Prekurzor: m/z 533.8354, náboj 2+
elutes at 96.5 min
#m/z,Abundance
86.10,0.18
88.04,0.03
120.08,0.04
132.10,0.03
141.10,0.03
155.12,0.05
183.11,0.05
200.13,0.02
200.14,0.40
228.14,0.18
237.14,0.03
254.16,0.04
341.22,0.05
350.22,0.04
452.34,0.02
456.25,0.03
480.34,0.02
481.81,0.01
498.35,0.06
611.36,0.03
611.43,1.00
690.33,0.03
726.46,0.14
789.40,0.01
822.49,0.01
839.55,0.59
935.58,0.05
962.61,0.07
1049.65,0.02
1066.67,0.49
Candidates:
1) NILDPRLLL: 0.80
2) NILDPRLLI: 0.20
The sequence fits with Ile and with Leu.
Peak identities, taking the likeliest candidate: 86.10 Imm-L/I | 88.04 Imm-D | 132.10 y1 | 200.14 a2 | 228.14 b2 | 254.16 PR internal | 341.22 b3 | 456.25 b4 | 480.34 PRLL internal | 611.43 y5 | 726.46 y6 | 822.49 b7 | 839.55 y7 | 935.58 b8 | 1066.67 parent

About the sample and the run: Origin (species): Homo sapiens. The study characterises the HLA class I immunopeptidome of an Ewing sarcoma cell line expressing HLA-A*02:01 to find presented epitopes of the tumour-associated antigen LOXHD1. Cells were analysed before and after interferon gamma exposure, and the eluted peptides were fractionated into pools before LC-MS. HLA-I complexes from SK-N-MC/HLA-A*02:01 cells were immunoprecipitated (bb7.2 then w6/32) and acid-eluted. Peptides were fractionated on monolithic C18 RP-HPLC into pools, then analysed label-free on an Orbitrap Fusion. Experimental condition: run type: fraction series; strain: SK-N-MC expressing HLA-A*02:01; material: cells; health: Ewing sarcoma; treatment: untreated; extract: HLA class I peptides (bb7.2 immunoprecipitation); fraction: 9. The peptides were not produced by a protease digestion step. Spectrometer: Orbitrap Fusion.